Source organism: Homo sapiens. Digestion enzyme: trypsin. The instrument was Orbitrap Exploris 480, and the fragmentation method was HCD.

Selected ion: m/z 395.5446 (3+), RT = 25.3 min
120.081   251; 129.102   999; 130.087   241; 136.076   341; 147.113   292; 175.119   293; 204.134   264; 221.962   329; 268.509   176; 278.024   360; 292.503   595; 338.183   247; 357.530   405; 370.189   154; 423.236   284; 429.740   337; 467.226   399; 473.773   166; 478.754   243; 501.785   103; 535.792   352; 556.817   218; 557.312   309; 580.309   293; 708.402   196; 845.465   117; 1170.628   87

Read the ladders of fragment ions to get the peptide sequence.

The 3+ precursor at m/z 395.5446 corresponds to a neutral mass of 1183.612 Da.

The y series is read from the C-terminus and starts from water plus a proton (19.018):
y1 175.119: +156.101 = R
y2 338.183: +163.064 = Y
y3 467.226: +129.043 = E
y4 580.309: +113.083 = L/I
y5 708.402: +128.093 = K
y6 845.465: +137.063 = H
How far from the last y ion to MH+? 339.15 = a gap, left open

Combined: [339.15]HKLEYR. These steps give only the mass of each gap. L = Leu or Ile.

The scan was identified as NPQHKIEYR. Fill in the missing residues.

339.15 = NPQ (calculated 339.154)
Peptide mass: 1183.610 Da (calculated).

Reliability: confident
Peak identities: y1 (175.119) | y2 (338.183) | y3 (467.226) | y4 (580.309) | y5 (708.402) | y6 (845.465) | y6^2+ (423.236) | y8^2+ (535.792) | y8^3+ (357.530) | y7-NH3^2+ (478.754) | immonium Y (136.076)